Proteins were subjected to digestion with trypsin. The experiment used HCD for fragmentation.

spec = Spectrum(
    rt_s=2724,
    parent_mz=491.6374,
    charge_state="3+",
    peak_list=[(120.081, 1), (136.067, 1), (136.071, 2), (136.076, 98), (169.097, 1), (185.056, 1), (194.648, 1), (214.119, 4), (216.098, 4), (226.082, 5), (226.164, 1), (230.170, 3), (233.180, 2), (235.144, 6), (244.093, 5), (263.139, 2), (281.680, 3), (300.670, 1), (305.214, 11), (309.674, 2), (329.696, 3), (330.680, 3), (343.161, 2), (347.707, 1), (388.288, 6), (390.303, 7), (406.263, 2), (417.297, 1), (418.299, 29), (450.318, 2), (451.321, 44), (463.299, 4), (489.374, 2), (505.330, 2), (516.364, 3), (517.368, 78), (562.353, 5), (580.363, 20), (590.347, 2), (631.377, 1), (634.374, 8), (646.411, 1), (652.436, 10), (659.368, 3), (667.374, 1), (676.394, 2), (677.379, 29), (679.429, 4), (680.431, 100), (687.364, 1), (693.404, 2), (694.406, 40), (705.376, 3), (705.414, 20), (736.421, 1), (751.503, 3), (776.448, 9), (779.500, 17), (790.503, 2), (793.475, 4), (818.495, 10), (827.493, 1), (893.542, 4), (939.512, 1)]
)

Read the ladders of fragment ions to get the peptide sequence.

The precursor appears at m/z 491.6374 with charge 3+; its neutral mass is 1471.890 Da.

y series read C-terminus first; origin at water plus a proton (19.018):
y1 451.321: +432.303 = K(+304.21)
y2 580.363: +129.042 = E
y3 694.406: +114.043 = N
y4 793.475: +99.069 = V
Interval from the last y ion to the full peptide (MH+): 679.42 = a gap (residues unknown)

b series, N-terminal residue first, counted from a proton (1.007):
b1 418.299: +417.292 = L/I with the terminal +304.21
b2 517.368: +99.069 = V
b3 680.431: +163.063 = Y
b4 779.500: +99.069 = V
b5 893.542: +114.042 = N
Delta (MH+ - H2O - last b): 561.35 = a gap, perhaps E + K(+304.21)

With a calculated mass of 1471.890 Da, [+304.2071]-IVYVNEK[+304.2071] is the matched peptide. The mass differences alone cannot distinguish L from I.

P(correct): 0.99
Interpreted peaks: y1 +K[+304.2071] (451.321), y1^2 (226.164), y2 +E (580.363), y3 +N (694.406), y3^2 (347.707), y4 +V (793.475), b1 +[+304.2071]-I (418.299), b2 +V (517.368), b3 +Y (680.431), b4 +V (779.500), b5 +N (893.542), y2-H2O (562.353), y2-H2O^2 (281.680), y3-H2O (676.394), y3-NH3 (677.379), y4-NH3 (776.448), y5-NH3 (939.512), a1 (390.303), a2 (489.374), a3 (652.436), a4 (751.503), int. VN (214.119), int. NE-CO (216.098), int. NE-H2O (226.082), int. VY-CO (235.144), int. NE (244.093), int. VY (263.139), int. VNE (343.161), Y immonium (136.076), intact tag (305.214)